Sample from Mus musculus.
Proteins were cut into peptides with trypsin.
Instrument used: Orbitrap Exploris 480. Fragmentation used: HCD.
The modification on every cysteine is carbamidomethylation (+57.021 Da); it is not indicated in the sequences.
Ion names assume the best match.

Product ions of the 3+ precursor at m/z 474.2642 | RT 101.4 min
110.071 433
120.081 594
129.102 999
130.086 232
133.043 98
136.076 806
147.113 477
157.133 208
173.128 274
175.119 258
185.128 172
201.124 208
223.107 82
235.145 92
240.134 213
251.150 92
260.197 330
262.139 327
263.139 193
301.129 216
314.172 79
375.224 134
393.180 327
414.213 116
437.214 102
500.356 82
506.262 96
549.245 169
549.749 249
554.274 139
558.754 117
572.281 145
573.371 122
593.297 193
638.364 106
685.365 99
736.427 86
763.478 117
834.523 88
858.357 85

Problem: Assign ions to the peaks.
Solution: 110.07 H immonium; 129.10 y1-H2O; 130.09 y1-NH3; 136.08 Y immonium; 147.11 y1; 260.20 y2; 301.13 b2; 314.17 int. VVD; 375.22 y3; 414.21 b3; 554.27 b5-H2O; 572.28 b5; 685.37 b6; 736.43 y6

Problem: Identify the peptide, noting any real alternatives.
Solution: YHISALYVVDLK
Est. probability: 99%
Alternatives: none found

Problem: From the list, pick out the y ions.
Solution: y1, y2, y3 and y6.